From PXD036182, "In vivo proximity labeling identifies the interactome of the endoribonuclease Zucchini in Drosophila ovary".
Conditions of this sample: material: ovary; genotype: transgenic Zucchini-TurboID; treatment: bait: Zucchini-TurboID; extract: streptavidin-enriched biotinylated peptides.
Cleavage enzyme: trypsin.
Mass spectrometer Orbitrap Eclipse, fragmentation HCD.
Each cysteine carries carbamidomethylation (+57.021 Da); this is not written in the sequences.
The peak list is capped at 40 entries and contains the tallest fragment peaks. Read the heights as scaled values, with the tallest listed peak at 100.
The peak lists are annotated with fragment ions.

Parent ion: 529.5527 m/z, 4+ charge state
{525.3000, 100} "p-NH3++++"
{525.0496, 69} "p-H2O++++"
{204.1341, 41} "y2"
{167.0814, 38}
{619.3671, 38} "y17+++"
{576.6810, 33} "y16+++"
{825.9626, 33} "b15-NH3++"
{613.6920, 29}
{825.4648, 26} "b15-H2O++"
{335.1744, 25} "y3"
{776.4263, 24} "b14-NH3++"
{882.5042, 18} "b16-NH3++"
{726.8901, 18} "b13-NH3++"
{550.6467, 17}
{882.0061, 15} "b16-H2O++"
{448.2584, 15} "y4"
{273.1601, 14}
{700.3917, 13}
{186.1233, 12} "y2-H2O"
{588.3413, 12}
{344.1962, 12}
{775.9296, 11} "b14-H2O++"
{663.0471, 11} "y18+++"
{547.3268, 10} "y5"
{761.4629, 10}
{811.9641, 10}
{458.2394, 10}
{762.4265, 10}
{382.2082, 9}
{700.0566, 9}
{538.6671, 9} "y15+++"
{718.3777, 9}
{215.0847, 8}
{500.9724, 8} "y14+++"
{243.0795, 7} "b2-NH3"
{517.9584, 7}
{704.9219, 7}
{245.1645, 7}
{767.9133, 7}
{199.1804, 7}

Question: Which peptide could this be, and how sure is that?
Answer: QMQNIRTSLRGLAVVLMGK
Estimated confidence: 99%
Next best: none

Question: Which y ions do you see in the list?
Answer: y2, y3, y4, y5, y14, y15, y16, y17 and y18.

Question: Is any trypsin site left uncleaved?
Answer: Yes: after R6 and R10 (2 in all).

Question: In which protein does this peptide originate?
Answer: Large ribosomal subunit protein uL10 (RpLP0, P19889), residues 39 to 57.